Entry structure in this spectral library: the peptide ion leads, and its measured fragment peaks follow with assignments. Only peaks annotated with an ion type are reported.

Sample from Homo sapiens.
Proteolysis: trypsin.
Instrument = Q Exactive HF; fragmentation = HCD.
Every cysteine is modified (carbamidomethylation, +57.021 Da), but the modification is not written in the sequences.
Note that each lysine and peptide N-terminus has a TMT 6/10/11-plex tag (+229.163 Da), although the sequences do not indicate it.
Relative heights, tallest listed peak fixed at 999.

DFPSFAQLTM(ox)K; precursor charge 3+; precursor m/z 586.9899
- 120.081, int 775 "F immonium"
- 230.170, int 519 "whole tag"
- 280.684, int 28 "y3-CH4SO++"
- 312.683, int 23 "y3++"
- 345.197, int 251 "b1"
- 359.249, int 32 "y1-NH3"
- 376.276, int 999 "y1"
- 459.313, int 274 "y2-CH4SO"
- 464.271, int 124 "a2"
- 492.266, int 368 "b2"
- 523.311, int 97 "y2"
- 560.361, int 387 "y3-CH4SO"
- 589.319, int 61 "b3"
- 624.359, int 108 "y3"
- 648.356, int 101 "a4"
- 658.340, int 380 "b4-H2O"
- 673.445, int 120 "y4-CH4SO"
- 676.350, int 433 "b4"
- 737.443, int 25 "y4"
- 795.424, int 219 "a5"
- 805.408, int 58 "b5-H2O"
- 823.419, int 245 "b5"
- 866.461, int 36 "a6"
- 894.456, int 107 "b6"
- 1022.515, int 42 "b7"
Reliability: 99%

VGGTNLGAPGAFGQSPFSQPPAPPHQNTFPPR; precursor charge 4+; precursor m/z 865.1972
- 110.072, int 330 "H immonium"
- 120.081, int 334 "F immonium"
- 155.082, int 415 "int. PG"
- 157.097, int 37 "int. SP-CO"
- 167.118, int 36 "int. PP-CO"
- 169.097, int 39 "int. AP"
- 175.119, int 188 "y1"
- 185.092, int 43 "int. SP"
- 186.087, int 53 "int. GQ"
- 195.113, int 99 "int. PP"
- 198.087, int 37 "int. TN-H2O"
- 198.124, int 56 "int. QP-CO"
- 205.097, int 37 "int. FG"
- 216.098, int 62 "int. TN"
- 217.134, int 206 "int. PF-CO"
- 226.119, int 422 "int. QP"
- 230.170, int 316 "whole tag"
- 235.119, int 37 "int. PH"
- 245.129, int 146 "int. PF"
- 255.145, int 45 "y2-NH3"
- 266.150, int 145 "int. PPA"
- 273.120, int 47 "int. GTN"
- 301.244, int 82 "a1"
- 314.150, int 105 "int. SPF-H2O"
- 329.239, int 131 "b1"
- 332.161, int 117 "int. SPF"
- 333.155, int 43 "int. FGQ"
- 352.198, int 89 "y3-NH3"
- 369.225, int 194 "y3"
- 373.187, int 138 "int. PGAF"
- 386.260, int 58 "b2"
- 443.282, int 91 "b3"
- 460.218, int 65 "int. QSPF"
- 498.754, int 100 "y8++"
- 516.293, int 56 "y4"
- 516.335, int 40 "a4"
- 526.319, int 43 "b4-H2O"
- 544.330, int 135 "b4"
- 547.281, int 47 "y9++"
- 558.267, int 74 "int. PGAFGQ"
- 595.807, int 349 "y10++"
- 617.341, int 47 "y5"
- 630.378, int 121 "a5"
- 658.372, int 999 "b5"
- 728.378, int 220 "y13++"
- 728.880, int 244 "y13++ isotope"
- 731.383, int 93 "y6"
- 743.461, int 141 "a6"
- 771.456, int 255 "b6"
- 828.478, int 750 "b7"
- 859.443, int 119 "y7"
- 871.520, int 318 "a8"
- 899.515, int 650 "b8"
- 996.502, int 65 "y8"
- 1093.553, int 176 "y9"
- 1124.628, int 41 "b11"
- 1173.584, int 46 "y10-NH3"
- 1190.607, int 450 "y10"
- 1261.645, int 70 "y11"
- 1358.697, int 172 "y12"
- 1438.730, int 35 "y13-NH3"
- 1455.749, int 333 "y13"
Reliability: 99%

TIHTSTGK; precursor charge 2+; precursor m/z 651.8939
- 110.072, int 354 "H immonium"
- 221.104, int 24 "int. HT-H2O"
- 230.170, int 999 "whole tag"
- 239.114, int 84 "int. HT"
- 251.150, int 93 "int. IH"
- 303.223, int 288 "a1"
- 331.218, int 877 "b1"
- 352.198, int 41 "int. IHT"
- 376.276, int 147 "y1"
- 416.307, int 267 "a2"
- 421.240, int 77 "y6-H2O++"
- 426.292, int 93 "b2-H2O"
- 430.245, int 27 "y6++"
- 433.297, int 254 "y2"
- 444.302, int 533 "b2"
- 516.335, int 20 "y3-H2O"
- 534.345, int 257 "y3"
- 553.366, int 199 "a3"
- 581.361, int 331 "b3"
- 603.367, int 37 "y4-H2O"
- 621.377, int 505 "y4"
- 642.888, int 96 "precursor-H2O++"
- 654.412, int 57 "a4"
- 664.398, int 59 "b4-H2O"
- 682.409, int 83 "b4"
- 704.413, int 61 "y5-H2O"
- 722.424, int 619 "y5"
- 741.446, int 38 "a5"
- 751.430, int 41 "b5-H2O"
- 769.440, int 66 "b5"
- 841.473, int 69 "y6-H2O"
- 852.477, int 33 "b6-H2O"
- 859.484, int 397 "y6"
- 870.488, int 39 "b6"
- 927.509, int 36 "b7"
- 972.567, int 109 "y7"
Reliability: 99%

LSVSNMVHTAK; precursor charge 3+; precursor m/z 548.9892
- 110.072, int 999 "H immonium"
- 159.113, int 14 "int. SV-CO"
- 184.072, int 14 "int. SN-H2O"
- 187.108, int 11 "int. SV"
- 202.082, int 38 "int. SN"
- 209.140, int 14 "int. VH-CO"
- 211.119, int 19 "int. HT-CO"
- 221.103, int 21 "int. HT-H2O"
- 230.170, int 454 "whole tag"
- 237.135, int 48 "int. VH"
- 239.114, int 85 "int. HT"
- 246.091, int 11 "int. NM"
- 310.151, int 11 "int. HTA"
- 315.259, int 62 "a1"
- 334.208, int 121 "y4-H2O++"
- 343.213, int 19 "y4++"
- 343.254, int 141 "b1"
- 359.249, int 17 "y1-NH3"
- 376.276, int 336 "y1"
- 402.292, int 10 "a2"
- 412.275, int 36 "b2-H2O"
- 430.286, int 229 "b2"
- 447.313, int 416 "y2"
- 501.360, int 55 "a3"
- 511.344, int 46 "b3-H2O"
- 529.355, int 160 "b3"
- 588.394, int 15 "a4"
- 590.821, int 13 "b9-H2O++"
- 598.377, int 111 "b4-H2O"
- 616.387, int 268 "b4"
- 667.409, int 112 "y4-H2O"
- 685.420, int 176 "y4"
- 702.435, int 158 "a5"
- 712.419, int 126 "b5-H2O"
- 730.430, int 916 "b5"
- 784.489, int 24 "y5"
- 833.475, int 148 "a6"
- 843.463, int 15 "b6-H2O"
- 861.470, int 339 "b6"
- 932.546, int 42 "a7"
- 960.538, int 73 "b7"
Reliability: 99%

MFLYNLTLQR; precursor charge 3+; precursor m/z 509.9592
- 112.087, int 23 "R-NH3 immonium"
- 120.081, int 105 "F immonium"
- 136.076, int 999 "Y immonium"
- 157.109, int 18 "y1-H2O"
- 158.092, int 57 "y1-NH3"
- 175.119, int 278 "y1"
- 187.144, int 108 "int. LT-CO"
- 197.128, int 29 "int. LT-H2O"
- 200.139, int 50 "int. NL-CO"
- 215.139, int 46 "int. LT"
- 228.134, int 30 "int. NL"
- 230.170, int 303 "whole tag"
- 242.150, int 53 "int. LQ"
- 278.114, int 45 "int. YN"
- 286.151, int 149 "y2-NH3"
- 303.178, int 120 "y2"
- 333.216, int 160 "a1"
- 361.210, int 556 "b1"
- 399.235, int 42 "y3-NH3"
- 416.262, int 234 "y3"
- 480.284, int 226 "a2"
- 499.299, int 15 "y4-H2O"
- 500.283, int 22 "y4-NH3"
- 508.279, int 878 "b2"
- 517.309, int 356 "y4"
- 593.369, int 155 "a3"
- 612.383, int 16 "y5-H2O"
- 621.363, int 582 "b3"
- 630.393, int 131 "y5"
- 726.425, int 13 "y6-H2O"
- 727.409, int 70 "y6-NH3"
- 744.436, int 114 "y6"
- 756.432, int 61 "a4"
- 784.426, int 143 "b4"
- 870.474, int 22 "a5"
- 890.473, int 38 "y7-NH3"
- 898.469, int 107 "b5"
- 907.498, int 21 "y7"
Reliability: 99%